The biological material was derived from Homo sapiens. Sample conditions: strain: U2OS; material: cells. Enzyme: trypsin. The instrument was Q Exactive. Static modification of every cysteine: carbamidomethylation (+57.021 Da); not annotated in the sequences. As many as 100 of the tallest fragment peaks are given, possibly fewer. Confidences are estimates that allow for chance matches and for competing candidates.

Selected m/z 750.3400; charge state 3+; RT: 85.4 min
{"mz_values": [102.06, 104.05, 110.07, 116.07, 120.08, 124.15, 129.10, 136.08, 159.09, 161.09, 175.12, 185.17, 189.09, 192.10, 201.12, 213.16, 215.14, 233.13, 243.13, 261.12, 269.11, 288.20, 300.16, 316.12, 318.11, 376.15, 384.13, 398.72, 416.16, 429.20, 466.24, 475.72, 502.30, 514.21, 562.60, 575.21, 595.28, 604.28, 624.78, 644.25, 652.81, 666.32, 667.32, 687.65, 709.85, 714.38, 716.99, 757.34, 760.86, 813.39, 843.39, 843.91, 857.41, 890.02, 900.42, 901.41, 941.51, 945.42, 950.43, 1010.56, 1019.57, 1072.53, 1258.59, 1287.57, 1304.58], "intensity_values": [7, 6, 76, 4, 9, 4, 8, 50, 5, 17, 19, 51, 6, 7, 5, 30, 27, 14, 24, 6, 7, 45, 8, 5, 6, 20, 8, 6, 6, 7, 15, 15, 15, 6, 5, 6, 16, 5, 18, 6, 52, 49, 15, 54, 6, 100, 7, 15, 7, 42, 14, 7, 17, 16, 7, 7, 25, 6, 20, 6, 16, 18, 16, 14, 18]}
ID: TSPYDHMLPGAEHFAEYAGR - secure
Monoisotopic mass: 2248.0008 Da; Precursor error: -1.1 ppm; Share of listed intensity explained: 49%; Bonds covered: 10 of 19; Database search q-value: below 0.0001; Protein: 3-mercaptopyruvate sulfurtransferase (MPST, P25325); Measured neutral mass: 2247.998 Da
Assigned peaks: 175.12 y1 +R | 466.24 y4 +YAG | 595.28 y5 +E | 666.32 y6 +A | 813.39 y7 +F | 950.43 y8 +H | 475.72 y8²⁺ | 604.28 y11²⁺ +GAE | 1304.58 y12 +P | 652.81 y12²⁺ | 843.39 y15²⁺ +HML | 687.65 y18³⁺ +PYD | 189.09 b2 +TS | 945.42 b8 | 1287.57 y12-NH3 | 161.09 a2 | 376.15 PYD internal | 384.13 DHM internal | 416.16 YDH internal | 644.25 PYDHM internal | 757.34 PYDHML internal | 102.06 imm. E | 104.05 imm. M | 110.07 imm. H | 120.08 imm. F | 136.08 imm. Y
Likely co-fragmented peptide: IEGEMQVPDVDIR (2+), giving 243.13 b2 | 288.20 y2 | 300.16 b3 | 429.20 b4 | 502.30 y4 | 714.38 y6 | 941.51 y8